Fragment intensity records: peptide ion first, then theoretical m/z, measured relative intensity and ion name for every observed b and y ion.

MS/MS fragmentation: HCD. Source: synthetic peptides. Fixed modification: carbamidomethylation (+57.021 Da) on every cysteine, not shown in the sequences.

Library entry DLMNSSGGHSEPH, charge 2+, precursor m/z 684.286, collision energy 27
(156.077, 999) y1
(229.118, 470) b2
(253.130, 588) y2
(360.159, 118) b3
(469.204, 118) y4
(504.710, 353) y10 2+
(561.234, 235) b5
(570.230, 529) y11 2+
(606.263, 118) y5
(720.306, 176) y7
(807.338, 411) y8
(894.370, 353) y9
(1008.413, 470) y10
(1115.442, 294) b11
(1139.453, 118) y11

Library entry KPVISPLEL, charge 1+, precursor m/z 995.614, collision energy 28
(226.155, 60) b2
(261.145, 20) y2
(325.223, 170) b3
(438.307, 480) b4
(471.281, 290) y4
(525.340, 999) b5
(558.313, 210) y5
(622.392, 30) b6
(671.397, 70) y6
(735.476, 180) b7
(864.519, 490) b8
(867.519, 160) y8

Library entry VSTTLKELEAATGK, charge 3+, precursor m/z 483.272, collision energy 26
(147.113, 10) y1
(187.108, 160) b2
(204.134, 40) y2
(305.182, 50) y3
(376.219, 50) y4
(447.256, 120) y5
(473.764, 50) y9 2+
(530.306, 100) y10 2+
(576.299, 80) y6
(580.830, 210) y11 2+
(622.840, 40) b12 2+
(631.354, 829) y12 2+
(674.870, 999) y13 2+
(689.383, 40) y7
(759.425, 30) b7
(818.425, 70) y8
(946.520, 30) y9
(1059.604, 10) y10